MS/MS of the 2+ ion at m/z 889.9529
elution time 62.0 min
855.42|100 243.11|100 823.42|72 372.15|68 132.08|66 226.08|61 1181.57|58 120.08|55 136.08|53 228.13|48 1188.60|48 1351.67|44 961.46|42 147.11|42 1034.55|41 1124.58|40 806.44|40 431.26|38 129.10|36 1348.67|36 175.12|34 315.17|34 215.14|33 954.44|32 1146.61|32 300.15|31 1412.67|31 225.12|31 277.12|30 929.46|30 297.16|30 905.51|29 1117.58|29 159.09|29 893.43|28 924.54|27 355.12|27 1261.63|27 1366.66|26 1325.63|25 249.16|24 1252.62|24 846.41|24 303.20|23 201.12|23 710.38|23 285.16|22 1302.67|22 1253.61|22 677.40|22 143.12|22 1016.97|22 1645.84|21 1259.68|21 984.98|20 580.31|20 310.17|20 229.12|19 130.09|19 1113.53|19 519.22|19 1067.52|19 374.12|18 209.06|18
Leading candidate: ELGLNAM(+15.99)EVEFVQGVK
Certainty: 0.99
Could also be: -
Modifications: oxidation on M7
Precursor mass error: -0.4 ppm
Intensity explained: 28%
Residues whose order the peaks leave open: E1-G3, F11-V12, G14-V15
Ions assigned:
147.11 y1 +K
303.20 y3 +GV
431.26 y4 +Q
677.40 y6 +FV
806.44 y7 +E
905.51 y8 +V
1034.55 y9 +E
1181.57 y10 +M(+15.99)
1252.62 y11 +A
1366.66 y12 +N
300.15 b3 +ELG
129.10 y1-H2O
130.09 y1-NH3
1302.67 y12-CH4SO
225.12 b2-H2O
580.31 b6-H2O
215.14 a2
285.16 int. GLN
120.08 imm. F

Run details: The sample: organism: Metallosphaera javensis and Candidatus Micrarchaeota ARM-1; material: whole cells; treatment: co-culture with symbiont ARM-1. For digestion, trypsin was used. Which instrument and fragmentation? Orbitrap Exploris 480 and HCD.